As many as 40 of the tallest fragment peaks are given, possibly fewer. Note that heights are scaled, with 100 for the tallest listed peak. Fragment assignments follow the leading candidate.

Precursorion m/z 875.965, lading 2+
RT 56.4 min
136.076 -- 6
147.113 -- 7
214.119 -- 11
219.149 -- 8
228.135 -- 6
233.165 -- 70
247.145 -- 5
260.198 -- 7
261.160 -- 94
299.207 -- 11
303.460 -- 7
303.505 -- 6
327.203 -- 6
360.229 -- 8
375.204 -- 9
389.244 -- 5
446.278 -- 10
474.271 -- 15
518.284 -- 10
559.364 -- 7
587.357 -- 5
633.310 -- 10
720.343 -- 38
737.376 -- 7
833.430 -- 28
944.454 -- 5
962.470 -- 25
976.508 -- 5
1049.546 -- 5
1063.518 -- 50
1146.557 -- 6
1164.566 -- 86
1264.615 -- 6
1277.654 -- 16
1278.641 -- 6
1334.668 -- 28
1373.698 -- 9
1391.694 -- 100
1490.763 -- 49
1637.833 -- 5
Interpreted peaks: y1 +K at 147.113, y2 +I at 260.198, y3 +E at 389.244, y4 +E at 518.284, y5 +D at 633.310, y6 +S at 720.343, y7 +I at 833.430, y8 +E at 962.470, y9 +T at 1063.518, y10 +T at 1164.566, y11 +L at 1277.654, y12 +G at 1334.668, y13 +G at 1391.694, y14 +V at 1490.763, y15 +F at 1637.833, b2 +IF at 261.160, b3 +V at 360.229, b5 +GG at 474.271, b6 +L at 587.357, y8-H2O at 944.454, y10-H2O at 1146.557, y14-NH3 2+ at 737.376, a2 at 233.165, a5 at 446.278, a6 at 559.364, internal VGG at 214.119, internal FV-CO at 219.149, internal GGL at 228.135, internal FV at 247.145, internal VGGL at 327.203
Putative IDs:
1. IFVGGLTTEISDEEIK	0.90
Modified residues: none
Elemental formula: C78H127N17O28
Theoretical neutral mass: 1749.9036 Da
Bond coverage: 15 of 15
Protein match: RNA-binding protein squid (sqd, Q08473)
Position in protein: 138-153
Observed mass: 1749.915 Da
Residues whose order the peaks leave open: none

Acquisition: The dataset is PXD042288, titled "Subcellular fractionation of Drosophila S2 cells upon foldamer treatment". Source species: Drosophila melanogaster. Experimental condition: material: cultured cells; medium: Schneider's Drosophila medium; time: 48 h. Enzyme: trypsin. Acquisition: HCD on Q Exactive HF.